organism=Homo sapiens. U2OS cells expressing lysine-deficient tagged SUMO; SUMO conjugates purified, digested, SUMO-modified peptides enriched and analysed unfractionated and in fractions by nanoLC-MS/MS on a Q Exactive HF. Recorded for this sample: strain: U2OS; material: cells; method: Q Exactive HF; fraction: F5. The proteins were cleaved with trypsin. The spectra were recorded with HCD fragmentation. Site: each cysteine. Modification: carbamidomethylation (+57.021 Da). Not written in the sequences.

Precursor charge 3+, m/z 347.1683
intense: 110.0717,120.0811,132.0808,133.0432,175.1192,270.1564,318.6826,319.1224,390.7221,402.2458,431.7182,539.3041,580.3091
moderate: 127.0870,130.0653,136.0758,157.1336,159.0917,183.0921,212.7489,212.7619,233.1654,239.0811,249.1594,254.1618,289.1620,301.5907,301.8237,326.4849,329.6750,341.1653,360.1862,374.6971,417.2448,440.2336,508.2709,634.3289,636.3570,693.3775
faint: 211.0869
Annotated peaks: 175.1192: y1 | 289.1620: y2 | 402.2458: y3 | 539.3041: y4 | 270.1564: y4^2+ | 636.3570: y5 | 318.6826: y5^2+ | 693.3775: y6 | 440.2336: y7^2+ | 431.7182: y7-NH3^2+ | 133.0432: a1 | 319.1224: a2 | 341.1653: parent-H2O^3+ | 110.0717: H immonium | 159.0917: W immonium
ID: CWGPHLNR
Probability: 0.99
PTMs: only the fixed ones; Calculated mass: 1038.4818 Da; Precursor mass error: +1.3 ppm; Backbone bonds with an ion: 7 of 7; Protein: ATP-dependent DNA helicase Q4 (RECQL4, O94761); Protein positions: 77-84; Taxon: Homo sapiens; Neutral mass: 1038.483 Da; Order not shown by the fragments: none